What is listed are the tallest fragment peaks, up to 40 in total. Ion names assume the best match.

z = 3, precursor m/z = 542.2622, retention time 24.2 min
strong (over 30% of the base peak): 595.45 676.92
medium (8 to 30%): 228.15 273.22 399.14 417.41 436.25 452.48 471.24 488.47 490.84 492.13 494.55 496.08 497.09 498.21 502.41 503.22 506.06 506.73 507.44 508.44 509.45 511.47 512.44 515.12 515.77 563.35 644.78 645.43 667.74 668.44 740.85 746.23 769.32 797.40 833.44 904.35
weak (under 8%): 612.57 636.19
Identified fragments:
* 498.21 = y4
* 645.43 = y5
* 746.23 = y6
* 833.44 = y7
* 417.41 = y7 2+
* 904.35 = y8
* 503.22 = y9 2+
* 595.45 = y11 2+
* 676.92 = y12 2+
* 740.85 = y13 2+
* 273.22 = b2
* 436.25 = b3
* 490.84 = b9 2+
* 228.15 = y2-H2O
* 612.57 = b11-H2O 2+
Sequence: (cam)-SKYLATASTM(ox)DHAR
Confidence: possible
Could also be: SK(cam)YLATASTM(ox)DHAR [unlikely]
These differ only in where the modification sits.

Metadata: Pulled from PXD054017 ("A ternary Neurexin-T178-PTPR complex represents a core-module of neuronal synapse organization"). The study covers Mus musculus and Rattus norvegicus. Conditions of this sample: material: brain membrane fraction; treatment: affinity purification with anti-GBRA1; method: Orbitrap Elite, CID top10. The protease used was trypsin. Fragment m/z values are accurate only to about 0.5.